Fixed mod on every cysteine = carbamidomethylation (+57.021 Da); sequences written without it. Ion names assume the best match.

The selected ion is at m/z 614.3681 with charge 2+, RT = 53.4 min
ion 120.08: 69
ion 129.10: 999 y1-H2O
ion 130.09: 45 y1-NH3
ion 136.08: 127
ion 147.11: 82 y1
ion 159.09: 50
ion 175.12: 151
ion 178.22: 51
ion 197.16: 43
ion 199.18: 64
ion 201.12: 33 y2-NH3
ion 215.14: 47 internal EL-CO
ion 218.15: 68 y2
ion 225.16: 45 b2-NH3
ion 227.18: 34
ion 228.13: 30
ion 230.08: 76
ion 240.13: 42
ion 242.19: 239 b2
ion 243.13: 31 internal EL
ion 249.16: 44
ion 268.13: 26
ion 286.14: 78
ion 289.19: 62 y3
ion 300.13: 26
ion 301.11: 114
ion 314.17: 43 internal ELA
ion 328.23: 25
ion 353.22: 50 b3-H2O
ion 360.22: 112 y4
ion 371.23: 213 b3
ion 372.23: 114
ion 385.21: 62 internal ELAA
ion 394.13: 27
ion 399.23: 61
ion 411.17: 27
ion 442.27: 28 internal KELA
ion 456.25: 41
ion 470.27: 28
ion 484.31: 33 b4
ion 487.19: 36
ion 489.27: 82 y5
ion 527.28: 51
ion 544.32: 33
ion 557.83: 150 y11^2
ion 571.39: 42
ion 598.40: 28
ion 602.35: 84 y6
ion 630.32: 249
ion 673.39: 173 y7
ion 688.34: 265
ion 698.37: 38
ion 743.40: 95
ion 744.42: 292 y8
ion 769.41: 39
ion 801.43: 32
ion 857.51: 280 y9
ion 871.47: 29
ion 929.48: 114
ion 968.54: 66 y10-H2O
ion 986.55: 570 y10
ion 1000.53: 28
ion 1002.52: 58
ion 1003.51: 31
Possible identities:
1) LKELAALEAAAK	99%
Molecular formula: C55H98N14O17
Mass error: -1.5 ppm
Matched intensity: 61%
Bond coverage: 11 of 11
Precursor neutral mass: 1226.722 Da
Order taken from the database: none

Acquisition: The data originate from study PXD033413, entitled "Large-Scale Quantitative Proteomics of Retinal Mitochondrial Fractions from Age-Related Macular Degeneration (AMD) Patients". Organism: Homo sapiens. Sample conditions: material: retinal pigment epithelium, organelle-enriched fraction; clinical group: early AMD (Minnesota Grading System stage 2). Proteolysis was carried out with trypsin. Instrument for these spectra: Orbitrap Fusion Lumos.